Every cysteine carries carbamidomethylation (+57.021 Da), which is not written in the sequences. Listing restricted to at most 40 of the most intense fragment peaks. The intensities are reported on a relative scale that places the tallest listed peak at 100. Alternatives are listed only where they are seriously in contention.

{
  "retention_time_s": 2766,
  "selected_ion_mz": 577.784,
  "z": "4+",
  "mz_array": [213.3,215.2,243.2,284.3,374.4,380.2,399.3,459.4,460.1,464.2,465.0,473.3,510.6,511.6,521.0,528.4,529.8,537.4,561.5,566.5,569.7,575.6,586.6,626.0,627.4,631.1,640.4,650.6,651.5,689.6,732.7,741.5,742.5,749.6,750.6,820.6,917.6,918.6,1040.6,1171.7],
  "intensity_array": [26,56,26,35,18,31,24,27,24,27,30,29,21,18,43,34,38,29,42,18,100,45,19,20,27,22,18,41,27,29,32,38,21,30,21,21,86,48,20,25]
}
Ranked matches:
1. [Formyl]-QSYHHYTLLPDALNVEHSR (uncertain, 60%)
2. QS[Formyl]YHHYTLLPDALNVEHSR (outside chance, 10%)
Same sequence; the site is what is uncertain.
Precursor neutral mass: 2307.107 Da
Assignments for the first candidate: {"399.3": "y3", "528.4": "y4", "627.4": "y5", "741.5": "y6", "1040.6": "y9", "521.0": "y9++", "569.7": "y10++", "380.2": "y10+++", "732.7": "y13++", "473.3": "b7++", "529.8": "b8++", "1171.7": "b9", "586.6": "b9++", "561.5": "b14+++", "626.0": "y11++ or b10-H2O++", "742.5": "y6 M+1"}

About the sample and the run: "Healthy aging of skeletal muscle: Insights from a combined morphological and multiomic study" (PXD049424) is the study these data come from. In terms of species, the sample is from Homo sapiens. Experimental condition: material: skeletal muscle biopsy; clinical group: healthy (no neuromuscular disorder); extract: whole tissue protein lysate, tryptic digest. Cleavage enzyme: trypsin. Data were collected with HCD fragmentation on Orbitrap Fusion Lumos. Fragments were measured at unit resolution, so match them within 0.5 m/z.